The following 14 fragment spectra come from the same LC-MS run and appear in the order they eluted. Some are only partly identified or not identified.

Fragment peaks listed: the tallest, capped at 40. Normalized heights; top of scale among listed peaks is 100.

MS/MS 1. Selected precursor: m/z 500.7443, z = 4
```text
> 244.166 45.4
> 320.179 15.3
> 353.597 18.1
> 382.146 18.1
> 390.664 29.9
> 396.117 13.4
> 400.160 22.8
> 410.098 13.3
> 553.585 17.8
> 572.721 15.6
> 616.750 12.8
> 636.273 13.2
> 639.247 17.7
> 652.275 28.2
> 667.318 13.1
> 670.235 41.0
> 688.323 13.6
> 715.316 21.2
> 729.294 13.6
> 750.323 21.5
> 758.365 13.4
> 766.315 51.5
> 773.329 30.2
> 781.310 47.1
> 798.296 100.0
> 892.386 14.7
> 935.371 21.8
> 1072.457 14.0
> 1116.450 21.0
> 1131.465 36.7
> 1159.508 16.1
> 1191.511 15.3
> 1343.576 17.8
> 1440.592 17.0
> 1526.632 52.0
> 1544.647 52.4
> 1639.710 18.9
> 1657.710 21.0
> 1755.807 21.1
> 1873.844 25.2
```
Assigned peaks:
244.166 y2
667.318 y12²⁺
Top hit: VISHETHGEDEHAAKDPK
Probability correct: 60%
Not ruled out: none

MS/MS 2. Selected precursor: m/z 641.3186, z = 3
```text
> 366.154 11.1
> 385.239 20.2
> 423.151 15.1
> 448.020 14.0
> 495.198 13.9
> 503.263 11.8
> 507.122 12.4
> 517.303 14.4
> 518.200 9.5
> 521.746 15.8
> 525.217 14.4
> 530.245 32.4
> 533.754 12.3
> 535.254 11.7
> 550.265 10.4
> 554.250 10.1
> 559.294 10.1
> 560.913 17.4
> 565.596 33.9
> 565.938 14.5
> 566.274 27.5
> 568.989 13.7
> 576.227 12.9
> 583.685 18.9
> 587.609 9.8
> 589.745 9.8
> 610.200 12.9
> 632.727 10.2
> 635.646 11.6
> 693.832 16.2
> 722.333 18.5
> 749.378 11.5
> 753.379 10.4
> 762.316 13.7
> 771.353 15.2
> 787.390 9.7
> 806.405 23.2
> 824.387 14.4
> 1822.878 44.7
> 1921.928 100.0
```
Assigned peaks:
1822.878 y15
565.596 y14³⁺
806.405 y6
722.333 y12²⁺
693.832 y11²⁺
635.646 parent-NH3³⁺
550.265 b10-NH3²⁺
Top hit: VKHNGTYSTQYLHMSR
Probability correct: 90%
Not ruled out: none

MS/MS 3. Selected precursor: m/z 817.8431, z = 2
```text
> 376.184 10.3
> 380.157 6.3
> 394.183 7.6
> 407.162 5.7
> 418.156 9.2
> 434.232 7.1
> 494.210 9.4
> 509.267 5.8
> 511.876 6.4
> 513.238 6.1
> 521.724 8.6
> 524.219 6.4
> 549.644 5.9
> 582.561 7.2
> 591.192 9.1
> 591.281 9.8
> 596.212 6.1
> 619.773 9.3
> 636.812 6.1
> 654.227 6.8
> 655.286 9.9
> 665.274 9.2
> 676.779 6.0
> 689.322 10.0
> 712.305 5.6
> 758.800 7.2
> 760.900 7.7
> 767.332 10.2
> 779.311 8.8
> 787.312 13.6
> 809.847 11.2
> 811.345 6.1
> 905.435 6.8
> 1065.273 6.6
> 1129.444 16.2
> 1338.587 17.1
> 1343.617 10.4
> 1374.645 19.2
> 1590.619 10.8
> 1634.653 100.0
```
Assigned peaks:
1129.444 y10
376.184 y4
767.332 y7
758.800 y13-NH3²⁺
Top hit: TLYQDSC(+57.02)PMYDGGK
Probability correct: 60%
Not ruled out: none

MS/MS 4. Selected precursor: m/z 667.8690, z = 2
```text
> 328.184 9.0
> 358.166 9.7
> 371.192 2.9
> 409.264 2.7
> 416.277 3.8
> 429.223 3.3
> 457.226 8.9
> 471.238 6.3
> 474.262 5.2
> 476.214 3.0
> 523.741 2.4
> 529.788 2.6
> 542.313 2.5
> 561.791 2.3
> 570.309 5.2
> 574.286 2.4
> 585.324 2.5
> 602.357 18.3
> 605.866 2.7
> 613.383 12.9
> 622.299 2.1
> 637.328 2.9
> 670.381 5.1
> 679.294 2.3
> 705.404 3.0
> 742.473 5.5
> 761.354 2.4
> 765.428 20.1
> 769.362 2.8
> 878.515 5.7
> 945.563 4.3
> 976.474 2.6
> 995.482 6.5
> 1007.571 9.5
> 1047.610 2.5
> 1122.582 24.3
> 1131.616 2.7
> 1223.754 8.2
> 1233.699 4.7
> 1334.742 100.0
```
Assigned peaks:
1122.582 y9
765.428 y6
602.357 y5
1007.571 y8
328.184 b3
457.226 b4
878.515 y7
570.309 b5
542.313 a5
585.324 y5-NH3
561.791 y9²⁺
Top hit: LVDELYGEIRK
Probability correct: 99%
Not ruled out: none

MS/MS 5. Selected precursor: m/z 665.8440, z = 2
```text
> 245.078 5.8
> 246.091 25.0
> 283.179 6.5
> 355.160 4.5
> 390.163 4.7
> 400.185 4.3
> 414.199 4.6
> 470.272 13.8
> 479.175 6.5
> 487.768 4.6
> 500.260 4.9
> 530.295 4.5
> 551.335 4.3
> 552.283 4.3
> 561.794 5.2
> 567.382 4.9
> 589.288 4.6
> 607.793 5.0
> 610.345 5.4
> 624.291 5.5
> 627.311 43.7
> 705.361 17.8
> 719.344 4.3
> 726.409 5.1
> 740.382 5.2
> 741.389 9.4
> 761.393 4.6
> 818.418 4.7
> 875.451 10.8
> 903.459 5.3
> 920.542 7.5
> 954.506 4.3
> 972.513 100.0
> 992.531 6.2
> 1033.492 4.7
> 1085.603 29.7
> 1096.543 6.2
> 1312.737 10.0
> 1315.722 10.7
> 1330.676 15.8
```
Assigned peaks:
972.513 y8
1085.603 y9
246.091 b2
1330.676 parent
470.272 y4
283.179 y5-H2O²⁺
390.163 int PYE
954.506 y8-H2O
Top hit: MNLPYEIHVSK
Probability correct: 90%
Not ruled out: none

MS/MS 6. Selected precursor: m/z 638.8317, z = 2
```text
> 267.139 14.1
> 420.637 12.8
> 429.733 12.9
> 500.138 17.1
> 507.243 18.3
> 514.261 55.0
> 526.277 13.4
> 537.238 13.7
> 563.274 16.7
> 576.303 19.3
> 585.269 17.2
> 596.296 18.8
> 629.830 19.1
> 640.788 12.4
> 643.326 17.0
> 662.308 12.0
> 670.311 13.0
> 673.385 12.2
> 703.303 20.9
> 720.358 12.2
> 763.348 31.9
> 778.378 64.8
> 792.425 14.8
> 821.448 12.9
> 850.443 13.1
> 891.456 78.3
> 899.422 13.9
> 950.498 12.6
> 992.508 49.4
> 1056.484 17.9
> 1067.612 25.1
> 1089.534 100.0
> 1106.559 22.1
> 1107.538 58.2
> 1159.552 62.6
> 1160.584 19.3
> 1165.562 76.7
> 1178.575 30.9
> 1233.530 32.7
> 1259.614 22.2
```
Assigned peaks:
1089.534 y9-NH3
891.456 y7
778.378 y6
514.261 y4
992.508 y8
1106.559 y9
1160.584 y10-NH3
629.830 parent-H2O²⁺
Top hit: VANTLTYGFYK
Probability correct: 99%
Not ruled out: none

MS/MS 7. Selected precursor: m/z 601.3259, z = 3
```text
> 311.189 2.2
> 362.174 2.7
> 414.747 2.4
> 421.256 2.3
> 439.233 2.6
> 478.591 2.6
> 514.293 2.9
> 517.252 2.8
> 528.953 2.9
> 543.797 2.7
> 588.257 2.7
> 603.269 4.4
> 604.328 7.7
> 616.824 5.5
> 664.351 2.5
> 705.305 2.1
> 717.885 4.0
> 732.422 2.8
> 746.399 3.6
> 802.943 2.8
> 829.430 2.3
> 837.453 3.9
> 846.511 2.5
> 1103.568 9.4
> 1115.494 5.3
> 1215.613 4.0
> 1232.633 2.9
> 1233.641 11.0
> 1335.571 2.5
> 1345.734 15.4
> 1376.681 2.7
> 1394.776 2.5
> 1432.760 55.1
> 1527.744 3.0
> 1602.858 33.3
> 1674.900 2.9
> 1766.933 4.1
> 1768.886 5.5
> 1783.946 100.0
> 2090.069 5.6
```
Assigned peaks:
1432.760 y12
1602.858 y14
1345.734 y11
604.328 y5
616.824 y10²⁺
1215.613 y10-NH3
837.453 y15²⁺
1232.633 y10
732.422 y6
543.797 y9-NH3²⁺
439.233 b5-H2O
664.351 y11-H2O²⁺
414.747 y7-NH3²⁺
Top hit: QAGLSLEEELKIESQK
Probability correct: 90%
Not ruled out: none

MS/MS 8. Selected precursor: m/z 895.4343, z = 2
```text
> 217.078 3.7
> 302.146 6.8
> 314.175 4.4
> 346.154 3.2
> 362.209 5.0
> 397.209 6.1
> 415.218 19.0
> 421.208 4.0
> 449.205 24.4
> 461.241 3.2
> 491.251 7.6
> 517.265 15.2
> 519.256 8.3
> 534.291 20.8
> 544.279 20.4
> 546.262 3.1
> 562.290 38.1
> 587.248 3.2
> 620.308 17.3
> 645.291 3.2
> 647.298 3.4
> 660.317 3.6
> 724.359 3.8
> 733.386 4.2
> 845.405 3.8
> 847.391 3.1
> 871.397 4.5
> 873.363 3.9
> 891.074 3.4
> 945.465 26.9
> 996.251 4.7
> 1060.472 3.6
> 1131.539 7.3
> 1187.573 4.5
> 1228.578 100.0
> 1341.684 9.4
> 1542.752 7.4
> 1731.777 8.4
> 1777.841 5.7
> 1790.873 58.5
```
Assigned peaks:
1228.578 y11
562.290 b5
945.465 y8
449.205 b4
534.291 a5
544.279 b5-H2O
415.218 int TAEL
620.308 y5
1341.684 y12
519.256 y4
1131.539 y10
302.146 b3-H2O
397.209 int LPAD
314.175 int AEL
733.386 y6
421.208 a4
845.405 b8
Top hit: FTAELPADPDLTNETR
Probability correct: 99%
Not ruled out: none

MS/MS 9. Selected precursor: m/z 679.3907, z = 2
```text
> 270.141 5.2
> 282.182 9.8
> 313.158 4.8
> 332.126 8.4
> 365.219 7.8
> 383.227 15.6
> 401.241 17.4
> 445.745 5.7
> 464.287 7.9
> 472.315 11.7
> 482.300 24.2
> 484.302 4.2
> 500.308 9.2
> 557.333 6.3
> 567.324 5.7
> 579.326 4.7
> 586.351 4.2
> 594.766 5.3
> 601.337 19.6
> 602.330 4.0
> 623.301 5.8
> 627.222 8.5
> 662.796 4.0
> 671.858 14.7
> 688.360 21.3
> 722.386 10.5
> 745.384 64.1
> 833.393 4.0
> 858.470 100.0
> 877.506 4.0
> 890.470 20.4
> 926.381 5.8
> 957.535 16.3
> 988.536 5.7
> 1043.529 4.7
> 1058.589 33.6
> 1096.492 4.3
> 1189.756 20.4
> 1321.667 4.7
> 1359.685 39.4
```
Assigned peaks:
858.470 y8
745.384 y7
1058.589 y10
482.300 b5-H2O
688.360 y6
601.337 y5
401.241 b4
957.535 y9
383.227 b4-H2O
472.315 a5
282.182 b3-H2O
500.308 b5
579.326 y11²⁺
Top hit: LSVTVIGSPITDR
Probability correct: 99%
Not ruled out: none

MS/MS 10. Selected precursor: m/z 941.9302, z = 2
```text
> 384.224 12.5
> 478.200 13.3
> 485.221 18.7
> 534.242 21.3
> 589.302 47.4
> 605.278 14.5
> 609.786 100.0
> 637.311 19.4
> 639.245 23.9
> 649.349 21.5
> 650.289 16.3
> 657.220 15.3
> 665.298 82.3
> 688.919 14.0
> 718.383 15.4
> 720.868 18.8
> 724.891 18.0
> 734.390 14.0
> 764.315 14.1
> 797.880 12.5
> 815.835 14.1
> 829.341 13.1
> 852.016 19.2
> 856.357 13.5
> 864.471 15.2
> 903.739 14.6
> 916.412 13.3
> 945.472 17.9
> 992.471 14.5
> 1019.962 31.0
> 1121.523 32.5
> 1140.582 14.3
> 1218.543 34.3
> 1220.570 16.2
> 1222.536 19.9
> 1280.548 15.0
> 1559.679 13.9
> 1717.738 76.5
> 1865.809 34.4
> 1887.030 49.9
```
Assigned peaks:
609.786 y12²⁺
665.298 b6
1218.543 y12
1121.523 y11
478.200 y4
Top hit: ALEYGMPPTSGMGIGMDR
Probability correct: 60%
Not ruled out: none

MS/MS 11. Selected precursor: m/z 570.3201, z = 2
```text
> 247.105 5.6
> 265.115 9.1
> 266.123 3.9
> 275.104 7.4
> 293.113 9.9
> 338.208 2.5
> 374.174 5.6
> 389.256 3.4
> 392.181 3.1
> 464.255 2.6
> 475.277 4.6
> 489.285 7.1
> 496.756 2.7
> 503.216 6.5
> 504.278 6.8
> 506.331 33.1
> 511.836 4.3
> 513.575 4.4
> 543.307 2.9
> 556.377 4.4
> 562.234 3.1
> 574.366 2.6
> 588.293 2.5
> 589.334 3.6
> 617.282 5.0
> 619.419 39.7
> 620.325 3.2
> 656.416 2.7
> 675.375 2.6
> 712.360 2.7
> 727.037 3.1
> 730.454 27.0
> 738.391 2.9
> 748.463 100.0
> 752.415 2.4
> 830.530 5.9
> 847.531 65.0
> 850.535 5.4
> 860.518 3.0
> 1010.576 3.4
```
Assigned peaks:
748.463 y6
847.531 y7
619.419 y5
506.331 y4
730.454 y6-H2O
293.113 b2
265.115 a2
275.104 b2-H2O
503.216 b4-H2O
374.174 b3-H2O
1010.576 y8
392.181 b3
Top hit: EYVEILFVK
Probability correct: 99%
Not ruled out: none

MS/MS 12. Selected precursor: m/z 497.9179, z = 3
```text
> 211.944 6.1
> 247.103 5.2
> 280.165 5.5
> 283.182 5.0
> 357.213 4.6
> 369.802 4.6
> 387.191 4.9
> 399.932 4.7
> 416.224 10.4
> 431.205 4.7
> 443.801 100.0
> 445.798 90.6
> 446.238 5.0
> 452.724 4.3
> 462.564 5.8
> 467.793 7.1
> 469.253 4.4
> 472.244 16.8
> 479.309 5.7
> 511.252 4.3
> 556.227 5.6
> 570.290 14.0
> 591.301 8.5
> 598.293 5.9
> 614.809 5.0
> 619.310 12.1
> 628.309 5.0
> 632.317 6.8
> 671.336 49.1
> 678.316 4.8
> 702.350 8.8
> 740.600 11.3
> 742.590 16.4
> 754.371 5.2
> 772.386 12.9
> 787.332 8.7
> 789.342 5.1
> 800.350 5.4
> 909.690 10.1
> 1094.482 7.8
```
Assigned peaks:
671.336 y5
472.244 b4
570.290 y4
772.386 y6
619.310 b5
702.350 b6-H2O
632.317 y10²⁺
754.371 y6-H2O
357.213 b3
452.724 b8-H2O²⁺
Top hit: DLKDFTTTFFEK
Probability correct: 99%
Not ruled out: none

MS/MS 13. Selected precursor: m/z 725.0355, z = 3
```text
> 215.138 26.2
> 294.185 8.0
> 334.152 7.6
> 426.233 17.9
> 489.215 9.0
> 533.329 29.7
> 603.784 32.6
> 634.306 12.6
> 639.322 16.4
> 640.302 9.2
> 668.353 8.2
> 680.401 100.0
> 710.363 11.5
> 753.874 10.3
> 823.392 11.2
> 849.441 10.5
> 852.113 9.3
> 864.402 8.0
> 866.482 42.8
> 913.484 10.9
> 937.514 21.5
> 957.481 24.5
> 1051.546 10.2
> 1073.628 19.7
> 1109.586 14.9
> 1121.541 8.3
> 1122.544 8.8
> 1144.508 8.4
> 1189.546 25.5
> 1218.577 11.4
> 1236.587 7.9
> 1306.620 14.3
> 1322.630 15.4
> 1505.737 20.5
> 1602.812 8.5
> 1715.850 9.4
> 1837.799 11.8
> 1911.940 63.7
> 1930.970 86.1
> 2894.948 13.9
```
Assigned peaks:
680.401 y6
1930.970 y18
866.482 y7
533.329 y5
215.138 a2
957.481 y18-NH3²⁺
937.514 y8
1505.737 y14
426.233 int PTIN
1218.577 b12-H2O
1715.850 y16-NH3
1122.544 b11
1236.587 b12
Top hit: EIPTINPDANGNAWFVSSIK
Probability correct: 90%
Not ruled out: none

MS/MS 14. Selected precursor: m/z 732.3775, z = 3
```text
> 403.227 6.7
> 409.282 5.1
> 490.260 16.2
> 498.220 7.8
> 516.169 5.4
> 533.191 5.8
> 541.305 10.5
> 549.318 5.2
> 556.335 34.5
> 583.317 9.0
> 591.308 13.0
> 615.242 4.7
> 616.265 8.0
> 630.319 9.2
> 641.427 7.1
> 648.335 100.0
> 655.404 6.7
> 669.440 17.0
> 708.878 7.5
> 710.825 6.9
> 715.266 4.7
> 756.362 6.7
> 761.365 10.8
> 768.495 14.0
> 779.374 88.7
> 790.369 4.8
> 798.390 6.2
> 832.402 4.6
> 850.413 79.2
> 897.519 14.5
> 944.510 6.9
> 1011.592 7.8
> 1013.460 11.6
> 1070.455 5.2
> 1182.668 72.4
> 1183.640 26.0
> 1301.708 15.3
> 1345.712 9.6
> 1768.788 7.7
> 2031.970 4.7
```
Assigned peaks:
648.335 y6
779.374 y7
850.413 y8
1182.668 b11
669.440 b6
490.260 y4
768.495 b7
591.308 y5
1013.460 y9
761.365 y7-H2O
1345.712 b12
630.319 y6-H2O
1011.592 b9
403.227 y3
409.282 b4
832.402 y8-H2O
Top hit: LPVVFIVENNGYAMGTSVER
Probability correct: 99%
Not ruled out: none

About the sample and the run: Sample organism: Flavobacterium johnsoniae. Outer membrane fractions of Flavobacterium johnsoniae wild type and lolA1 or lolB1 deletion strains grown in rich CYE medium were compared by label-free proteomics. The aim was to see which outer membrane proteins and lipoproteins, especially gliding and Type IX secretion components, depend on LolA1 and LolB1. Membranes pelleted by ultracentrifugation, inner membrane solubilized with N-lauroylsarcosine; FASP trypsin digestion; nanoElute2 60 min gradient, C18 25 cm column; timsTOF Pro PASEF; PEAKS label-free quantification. The sample was digested using trypsin. Instrument for these spectra: timsTOF Pro.